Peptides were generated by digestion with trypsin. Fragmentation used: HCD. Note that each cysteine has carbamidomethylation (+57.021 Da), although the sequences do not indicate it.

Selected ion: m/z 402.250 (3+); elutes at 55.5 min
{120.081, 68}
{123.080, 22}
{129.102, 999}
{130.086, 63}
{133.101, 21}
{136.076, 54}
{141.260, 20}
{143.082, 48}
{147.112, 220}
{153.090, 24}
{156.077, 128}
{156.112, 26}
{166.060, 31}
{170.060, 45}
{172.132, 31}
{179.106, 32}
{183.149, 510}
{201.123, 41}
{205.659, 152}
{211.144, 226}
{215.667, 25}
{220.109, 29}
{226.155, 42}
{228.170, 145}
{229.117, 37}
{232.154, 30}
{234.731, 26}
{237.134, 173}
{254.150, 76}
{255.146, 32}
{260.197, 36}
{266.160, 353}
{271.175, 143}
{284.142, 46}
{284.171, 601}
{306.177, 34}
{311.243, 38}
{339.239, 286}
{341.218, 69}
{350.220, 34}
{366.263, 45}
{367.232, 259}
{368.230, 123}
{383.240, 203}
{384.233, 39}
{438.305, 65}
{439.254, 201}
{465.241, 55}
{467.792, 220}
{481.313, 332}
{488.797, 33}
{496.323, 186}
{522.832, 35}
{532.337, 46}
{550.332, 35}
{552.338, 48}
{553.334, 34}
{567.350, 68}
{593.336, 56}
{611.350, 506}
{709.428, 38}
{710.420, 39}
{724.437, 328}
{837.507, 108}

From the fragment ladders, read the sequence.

The precursor, m/z 402.250 with charge state 3+, has neutral mass 1203.728 Da.

Reading the y ions from the C-terminus, with water plus a proton (19.018) as the start:
y1 147.112: +128.094 = K
y2 284.171: +137.059 = H
y3 383.240: +99.069 = V
y4 496.323: +113.083 = L/I
y5 611.350: +115.027 = D
y6 724.437: +113.087 = L/I
y7 837.507: +113.070 = L/I
MH+ - last y ion: 367.23 = a stretch of undetermined residues

b-ion series, N-terminus onward, starting at 1.007 (a proton):
b 143.082: +142.075 = a mass that would fit A + A
b 271.175: +128.093 = K
b 368.230: +97.055 = P
b 481.313: +113.083 = L/I
b 709.428: +228.115 = possibly D + L/I, or E + V

Result: [142.075]KPLLDLVHK, incomplete where a mass is shown. L stands for leucine or isoleucine, which have the same mass.

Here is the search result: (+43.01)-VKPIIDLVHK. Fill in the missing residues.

Gap 142.075 -> (+43.01)-V (142.074)
The peptide's calculated mass is 1203.734 Da.

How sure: 0.99
Peak identities: y1-H2O at 129.102, y1-NH3 at 130.086, b1 at 143.082, y1 at 147.112, internal-PI-CO at 183.149, internal-ID-CO at 201.123, internal-PI at 211.144, internal-KP at 226.155, internal-ID at 229.117, b4-H2O^2 at 232.154, internal-VH at 237.134, b2-NH3 at 254.150, y2-H2O at 266.160, b2 at 271.175, y2 at 284.171, y5^2 at 306.177, internal-KPI at 339.239, b3-H2O at 350.220, b3 at 368.230, y3 at 383.240, internal-PIID at 439.254, internal-DLVH at 465.241, y8^2 at 467.792, b4 at 481.313, y4 at 496.323, y9-H2O^2 at 522.832, internal-PIIDL at 552.338, y5-H2O at 593.336, y5 at 611.350, b6 at 709.428, y6 at 724.437, y7 at 837.507